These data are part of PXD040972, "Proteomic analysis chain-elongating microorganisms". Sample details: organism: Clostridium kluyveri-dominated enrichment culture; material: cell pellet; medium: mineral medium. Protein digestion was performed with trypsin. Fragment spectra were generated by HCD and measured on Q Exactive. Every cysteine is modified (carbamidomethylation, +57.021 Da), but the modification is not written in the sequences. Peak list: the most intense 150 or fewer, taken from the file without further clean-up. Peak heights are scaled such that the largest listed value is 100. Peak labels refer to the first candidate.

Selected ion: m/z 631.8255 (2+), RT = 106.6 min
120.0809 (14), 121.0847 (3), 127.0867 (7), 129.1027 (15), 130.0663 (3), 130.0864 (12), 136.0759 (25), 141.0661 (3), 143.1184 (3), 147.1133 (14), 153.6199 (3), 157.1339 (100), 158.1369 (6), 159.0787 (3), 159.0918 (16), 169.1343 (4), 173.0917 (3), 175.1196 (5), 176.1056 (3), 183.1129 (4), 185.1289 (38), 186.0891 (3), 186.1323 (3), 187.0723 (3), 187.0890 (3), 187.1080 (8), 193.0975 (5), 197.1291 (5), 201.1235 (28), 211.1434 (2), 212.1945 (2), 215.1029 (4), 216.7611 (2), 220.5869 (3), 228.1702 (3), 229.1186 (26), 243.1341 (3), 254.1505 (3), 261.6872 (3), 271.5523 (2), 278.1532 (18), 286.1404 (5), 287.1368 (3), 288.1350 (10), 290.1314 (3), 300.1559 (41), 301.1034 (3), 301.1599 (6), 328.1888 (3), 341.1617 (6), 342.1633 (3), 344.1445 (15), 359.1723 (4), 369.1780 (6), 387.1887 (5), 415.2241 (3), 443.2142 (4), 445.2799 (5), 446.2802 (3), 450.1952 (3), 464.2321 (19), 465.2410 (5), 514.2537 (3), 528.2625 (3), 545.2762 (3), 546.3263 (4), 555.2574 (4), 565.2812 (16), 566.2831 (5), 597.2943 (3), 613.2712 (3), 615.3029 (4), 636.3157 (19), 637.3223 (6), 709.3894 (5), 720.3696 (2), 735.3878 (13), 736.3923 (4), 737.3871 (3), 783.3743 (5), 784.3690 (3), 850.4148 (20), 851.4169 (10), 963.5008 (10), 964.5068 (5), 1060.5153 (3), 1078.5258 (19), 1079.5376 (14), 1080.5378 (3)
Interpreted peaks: y1 +K = 147.1133, y2 +M = 278.1532, y3 +W = 464.2321, y4 +T = 565.2812, y5 +A = 636.3157, y6 +V = 735.3878, y7 +D = 850.4148, y8 +L = 963.5008, y9 +D = 1078.5258, b2 +AL = 185.1289, b3 +D = 300.1559, b5 +LD = 528.2625, y1-H2O = 129.1027, y1-NH3 = 130.0864, y9-H2O = 1060.5153, a2 = 157.1339, internal AT = 173.0917, internal DV-CO = 187.1080, internal LD-CO = 201.1235, internal DV = 215.1029, internal LD = 229.1186, internal DVA = 286.1404, internal TW = 288.1350, internal LDV = 328.1888, internal ATW-H2O = 341.1617, internal DLD = 344.1445, internal ATW = 359.1723, internal DVAT = 387.1887, internal DLDV = 443.2142, immonium W = 159.0918, a2 13C = 158.1369, b2 13C = 186.1323, b3 13C = 301.1599, internal ATW-H2O 13C = 342.1633, y4 13C = 566.2831, y5 13C = 637.3223, y6 13C = 736.3923, y7 13C = 851.4169, y8 13C = 964.5068, y9 13C = 1079.5376, y9 13C2 = 1080.5378
Call: ALDLDVATWMK, probability 99%
Modified residues: none
Molecular formula: C57H91N13O17S
Error: -1.0 ppm
Share of listed intensity explained: 74%
Backbone bonds with an ion: 9 of 10
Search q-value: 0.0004
Neutral mass: 1261.636 Da
Order not fixed by the main ion series: A1-L2